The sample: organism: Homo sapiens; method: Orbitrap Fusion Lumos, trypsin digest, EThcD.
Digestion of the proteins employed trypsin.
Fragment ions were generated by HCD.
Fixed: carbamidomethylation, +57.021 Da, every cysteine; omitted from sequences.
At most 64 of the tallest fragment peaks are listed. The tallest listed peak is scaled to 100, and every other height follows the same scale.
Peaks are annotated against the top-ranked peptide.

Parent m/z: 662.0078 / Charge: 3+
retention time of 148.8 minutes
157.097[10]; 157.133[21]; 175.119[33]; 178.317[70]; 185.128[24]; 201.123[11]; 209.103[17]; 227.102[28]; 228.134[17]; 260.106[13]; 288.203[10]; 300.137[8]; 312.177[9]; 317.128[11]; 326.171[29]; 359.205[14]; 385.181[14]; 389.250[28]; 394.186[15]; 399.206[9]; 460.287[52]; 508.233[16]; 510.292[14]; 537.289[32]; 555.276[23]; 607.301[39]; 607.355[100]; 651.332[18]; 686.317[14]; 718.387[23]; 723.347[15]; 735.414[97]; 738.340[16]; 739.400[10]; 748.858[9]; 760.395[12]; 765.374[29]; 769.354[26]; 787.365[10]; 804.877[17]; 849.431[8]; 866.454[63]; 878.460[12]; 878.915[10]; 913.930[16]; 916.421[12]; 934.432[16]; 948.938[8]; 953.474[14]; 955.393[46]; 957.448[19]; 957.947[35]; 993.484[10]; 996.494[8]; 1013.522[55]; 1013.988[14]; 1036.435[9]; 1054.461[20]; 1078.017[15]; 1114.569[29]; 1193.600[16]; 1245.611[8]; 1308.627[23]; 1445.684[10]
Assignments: 175.119 = y1 +R, 288.203 = y2 +L, 389.250 = y3 +T, 460.287 = y4 +A, 607.355 = y5 +F, 735.414 = y6 +Q, 866.454 = y7 +M, 1013.522 = y8 +F, 1114.569 = y9 +T, 1245.611 = y10 +M, 185.128 = b2 +LA, 510.292 = b5 +PEV, 739.400 = b7 +TQ, 718.387 = y6-NH3, 359.205 = y6-H2O^2+, 849.431 = y7-NH3, 996.494 = y8-NH3, 953.474 = b9-H2O, 157.133 = a2, 201.123 = internal VT, 227.102 = internal PE, 260.106 = internal QM, 326.171 = internal PEV, 555.276 = internal PEVTQ, 686.317 = internal PEVTQM
Proposed peptides:
- LAPEVTQMTFMQFATLR: near certain, 99%
Modifications: none; Chemical formula: C89H142N22O25S2; Theoretical neutral mass: 1982.9958 Da; Matched intensity: 51%; Bonds covered: 12 of 16; Precursor neutral mass: 1983.002 Da